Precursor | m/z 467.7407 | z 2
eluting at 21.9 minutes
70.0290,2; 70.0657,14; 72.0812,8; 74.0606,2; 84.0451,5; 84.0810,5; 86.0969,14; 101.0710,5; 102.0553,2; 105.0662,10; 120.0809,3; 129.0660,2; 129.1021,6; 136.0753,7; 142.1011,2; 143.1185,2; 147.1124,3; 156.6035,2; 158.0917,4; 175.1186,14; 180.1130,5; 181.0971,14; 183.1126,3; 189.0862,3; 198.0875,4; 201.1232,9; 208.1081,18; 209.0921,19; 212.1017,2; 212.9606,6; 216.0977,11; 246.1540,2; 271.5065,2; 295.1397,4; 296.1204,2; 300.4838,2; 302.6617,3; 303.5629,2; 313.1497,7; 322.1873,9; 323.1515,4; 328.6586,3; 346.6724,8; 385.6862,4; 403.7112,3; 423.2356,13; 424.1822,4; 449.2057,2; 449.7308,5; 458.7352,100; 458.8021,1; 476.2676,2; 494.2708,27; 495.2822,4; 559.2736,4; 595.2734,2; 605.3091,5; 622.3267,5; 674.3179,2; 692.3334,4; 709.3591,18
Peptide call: QPSQATFR
ID confidence: very strong
Chemical formula: C40H63N13O13
Precursor mass error: +0.0 ppm
Explained intensity: 68%
From protein: Epiplakin 1 (EPPK1, A0A3Q1LMV9)
Taxon: Bos taurus
Observed mass: 933.467 Da
Stretches of unproven order: none
Peak identities: imm P = 70.0657; imm T = 74.0606; imm Q-NH3 = 84.0451; a1 = 101.0710; imm F = 120.0809; y1-NH3 = 158.0917; y1 = 175.1186; int. SQ-H2O = 198.0875; b2-H2O = 208.1081; b2-NH3 = 209.0921; int. SQ = 216.0977; b3-H2O = 295.1397; b3-NH3 = 296.1204; y5-H2O^2 = 302.6617; b3 = 313.1497; y2 = 322.1873; y6-NH3^2 = 346.6724; y7^2 = 403.7112; y3 = 423.2356; b4-NH3 = 424.1822; parent-H2O^2 = 458.7352; y4 = 494.2708; y5-NH3 = 605.3091; y5 = 622.3267; y6-NH3 = 692.3334; y6 = 709.3591

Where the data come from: Species: Bos taurus. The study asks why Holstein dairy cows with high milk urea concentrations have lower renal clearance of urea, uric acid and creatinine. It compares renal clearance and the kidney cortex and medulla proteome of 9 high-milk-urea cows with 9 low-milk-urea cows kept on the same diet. Experimental condition: strain: German Holstein; material: kidney cortex and medulla; medium: total mixed ration, 15% crude protein. Peptides were generated by digestion with trypsin. Note that the instrument was Q Exactive HF.